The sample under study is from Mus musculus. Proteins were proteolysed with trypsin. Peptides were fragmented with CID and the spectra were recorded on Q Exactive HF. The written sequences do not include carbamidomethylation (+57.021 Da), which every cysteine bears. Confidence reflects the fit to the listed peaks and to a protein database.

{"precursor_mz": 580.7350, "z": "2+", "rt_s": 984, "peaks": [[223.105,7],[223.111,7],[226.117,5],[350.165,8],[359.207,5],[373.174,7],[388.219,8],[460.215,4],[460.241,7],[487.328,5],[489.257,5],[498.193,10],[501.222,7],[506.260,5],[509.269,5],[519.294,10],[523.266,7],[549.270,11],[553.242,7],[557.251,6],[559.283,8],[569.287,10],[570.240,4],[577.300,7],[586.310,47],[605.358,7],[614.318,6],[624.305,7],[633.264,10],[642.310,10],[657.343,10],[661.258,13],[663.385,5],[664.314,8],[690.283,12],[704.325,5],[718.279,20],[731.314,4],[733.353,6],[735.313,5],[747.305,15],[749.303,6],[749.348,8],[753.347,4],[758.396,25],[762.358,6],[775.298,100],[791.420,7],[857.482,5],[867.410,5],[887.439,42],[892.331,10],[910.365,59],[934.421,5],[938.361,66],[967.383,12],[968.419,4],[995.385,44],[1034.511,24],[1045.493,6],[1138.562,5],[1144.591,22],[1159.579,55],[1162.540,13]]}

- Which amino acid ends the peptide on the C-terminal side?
  F (phenylalanine).

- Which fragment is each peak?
  223.11 y2 +GF; 501.22 b4; 661.26 b5 +C; 718.28 b6 +G; 775.30 b7 +G; 938.36 b8 +Y; 995.39 b9 +G; 498.19 b9 2+; 633.26 a5; 690.28 a6; 747.31 a7; 910.37 a8; 967.38 a9

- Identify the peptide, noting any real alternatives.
    RPSCCGGYGF (confidence 99%)